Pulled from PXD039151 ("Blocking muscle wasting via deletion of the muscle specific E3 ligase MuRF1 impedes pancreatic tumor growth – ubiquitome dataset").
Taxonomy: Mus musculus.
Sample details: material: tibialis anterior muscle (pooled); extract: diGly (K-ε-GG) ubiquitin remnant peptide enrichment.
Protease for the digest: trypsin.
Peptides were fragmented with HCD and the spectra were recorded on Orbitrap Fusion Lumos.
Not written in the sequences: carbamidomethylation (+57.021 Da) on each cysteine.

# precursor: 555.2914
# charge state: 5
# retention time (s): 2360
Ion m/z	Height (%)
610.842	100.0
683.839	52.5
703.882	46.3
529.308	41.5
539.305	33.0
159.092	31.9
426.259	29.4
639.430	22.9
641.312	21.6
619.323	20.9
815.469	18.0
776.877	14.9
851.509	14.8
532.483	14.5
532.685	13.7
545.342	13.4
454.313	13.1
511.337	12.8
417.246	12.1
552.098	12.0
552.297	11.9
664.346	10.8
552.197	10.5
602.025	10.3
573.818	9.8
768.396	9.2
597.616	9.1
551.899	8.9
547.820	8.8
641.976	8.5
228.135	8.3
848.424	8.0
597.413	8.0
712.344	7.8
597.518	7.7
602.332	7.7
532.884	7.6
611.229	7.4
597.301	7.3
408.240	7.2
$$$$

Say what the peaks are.
417.246 -> y3 +IER, 545.342 -> y4 +K, 815.469 -> y7 +NGV, 408.240 -> y7 2+, 529.308 -> y8 2+ +K[GG], 610.842 -> y9 2+ +Y, 703.882 -> y10 2+ +W, 768.396 -> y11 2+ +E, 848.424 -> y12 2+ +C, 641.312 -> y14 3+ +PE, 454.313 -> b4, 511.337 -> b5 +G, 639.430 -> b6 +K, 851.509 -> b8 +PD, 426.259 -> b8 2+, 539.305 -> b10 2+ +PE, 619.323 -> b11 2+ +C, 683.839 -> b12 2+ +E, 776.877 -> b13 2+ +W, 602.332 -> y9-NH3 2+, 159.092 -> imm. W

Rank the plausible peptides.
VRVVGKPDPECEWYK[GG]NGVKIER
Reliability: very strong, 99%
Other contenders: n/a

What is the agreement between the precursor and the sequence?
Taking 555.2908 as the calculated m/z, the error equals +1.0 ppm.

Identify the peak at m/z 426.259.
Peak m/z 426.259 -> b8 2+: the first 8 residues (VRVVGKPD), charge 2+.